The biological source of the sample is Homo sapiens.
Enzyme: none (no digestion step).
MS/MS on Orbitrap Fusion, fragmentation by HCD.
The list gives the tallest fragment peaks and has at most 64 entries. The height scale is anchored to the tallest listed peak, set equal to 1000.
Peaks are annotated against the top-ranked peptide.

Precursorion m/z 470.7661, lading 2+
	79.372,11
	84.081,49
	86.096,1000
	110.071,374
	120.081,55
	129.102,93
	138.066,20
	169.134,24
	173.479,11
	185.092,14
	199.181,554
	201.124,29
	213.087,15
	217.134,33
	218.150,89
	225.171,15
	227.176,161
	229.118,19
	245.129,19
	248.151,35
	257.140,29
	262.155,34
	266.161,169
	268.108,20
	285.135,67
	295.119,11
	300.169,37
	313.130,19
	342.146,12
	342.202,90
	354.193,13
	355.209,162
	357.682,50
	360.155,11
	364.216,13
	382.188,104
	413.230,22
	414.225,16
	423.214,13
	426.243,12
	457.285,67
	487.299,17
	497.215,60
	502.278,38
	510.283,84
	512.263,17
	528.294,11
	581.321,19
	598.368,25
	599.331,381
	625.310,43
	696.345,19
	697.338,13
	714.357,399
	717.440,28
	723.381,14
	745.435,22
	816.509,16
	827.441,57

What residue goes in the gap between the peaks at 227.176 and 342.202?
Peak-to-peak difference 115.026; matches aspartate (D), residue mass 115.027.

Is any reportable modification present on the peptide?
Negative.

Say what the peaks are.
y2+ = 218.150 | y3+ = 355.209 | y4+ = 502.278 | y5+ = 599.331 | y5++ = 300.169 | y6+ = 714.357 | y6++ = 357.682 | y7+ = 827.441 | y7++ = 414.225 | b2+ = 227.176 | b3+ = 342.202 | b6+ = 723.381 | b7++ = 426.243 | y2-NH3+ = 201.124 | y6-H2O+ = 696.345 | a2+ = 199.181 | DP-CO internal = 185.092 | DP internal = 213.087 | PF-CO internal = 217.134 | ID internal = 229.118 | PF internal = 245.129 | FH-CO internal = 257.140 | HK internal = 266.161 | FH internal = 285.135 | DPF internal = 360.155 | PFH internal = 382.188 | FHK internal = 413.230 | DPFH internal = 497.215 | PFHK internal = 510.283 | imm(K-NH3) = 84.081 | imm(L/I) = 86.096 | imm(H) = 110.071 | imm(F) = 120.081

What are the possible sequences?
LIDPFHKA - firm